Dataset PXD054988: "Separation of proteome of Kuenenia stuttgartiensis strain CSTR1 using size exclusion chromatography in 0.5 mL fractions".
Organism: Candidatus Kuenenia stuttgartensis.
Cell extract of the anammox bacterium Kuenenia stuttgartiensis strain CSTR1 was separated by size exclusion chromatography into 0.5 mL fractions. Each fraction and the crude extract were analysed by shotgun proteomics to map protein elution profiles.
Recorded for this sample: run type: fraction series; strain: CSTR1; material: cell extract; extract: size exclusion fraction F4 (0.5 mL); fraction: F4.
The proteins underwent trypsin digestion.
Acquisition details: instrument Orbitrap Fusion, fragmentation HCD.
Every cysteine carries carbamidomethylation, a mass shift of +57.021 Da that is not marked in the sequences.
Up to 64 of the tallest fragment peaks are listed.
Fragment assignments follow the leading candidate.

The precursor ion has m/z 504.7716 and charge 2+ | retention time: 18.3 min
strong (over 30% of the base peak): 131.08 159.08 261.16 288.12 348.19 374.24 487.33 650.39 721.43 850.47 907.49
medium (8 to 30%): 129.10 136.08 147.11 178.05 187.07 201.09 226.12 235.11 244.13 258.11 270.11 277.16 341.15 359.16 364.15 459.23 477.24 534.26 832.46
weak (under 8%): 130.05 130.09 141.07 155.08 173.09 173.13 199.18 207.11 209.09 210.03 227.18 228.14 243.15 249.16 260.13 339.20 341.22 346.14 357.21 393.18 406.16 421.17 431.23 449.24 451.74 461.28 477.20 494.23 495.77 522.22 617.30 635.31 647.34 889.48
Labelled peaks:
147.11: y1
261.16: y2
374.24: y3
487.33: y4
650.39: y5
721.43: y6
850.47: y7
907.49: y8
159.08: b2
288.12: b3
359.16: b4
522.22: b5
635.31: b6
129.10: y1-H2O
130.09: y1-NH3
243.15: y2-H2O
244.13: y2-NH3
357.21: y3-NH3
832.46: y7-H2O
889.48: y8-H2O
141.07: b2-H2O
270.11: b3-H2O
341.15: b4-H2O
617.30: b6-H2O
131.08: a2
260.13: a3
494.23: a5
495.77: parent-H2O^2
173.09: int. EA-CO
187.07: int. GE
199.18: int. LI-CO
201.09: int. EA
207.11: int. AY-CO
227.18: int. LI
228.14: int. IN
235.11: int. AY
249.16: int. YL-CO
258.11: int. GEA
277.16: int. YL
341.22: int. LIN
346.14: int. EAY-H2O
348.19: int. AYL
364.15: int. EAY
421.17: int. GEAY
461.28: int. AYLI
477.24: int. EAYL
136.08: imm. Y
Best hit: TGEAYLINK - confident
Molecular formula: C45H73N11O15 | Theoretical neutral mass: 1007.5288 Da | Mass error: -0.1 ppm | Intensity explained: 91% | Backbone bonds with an ion: 8 of 8 | Precursor neutral mass: 1007.529 Da | Order not shown by the fragments: none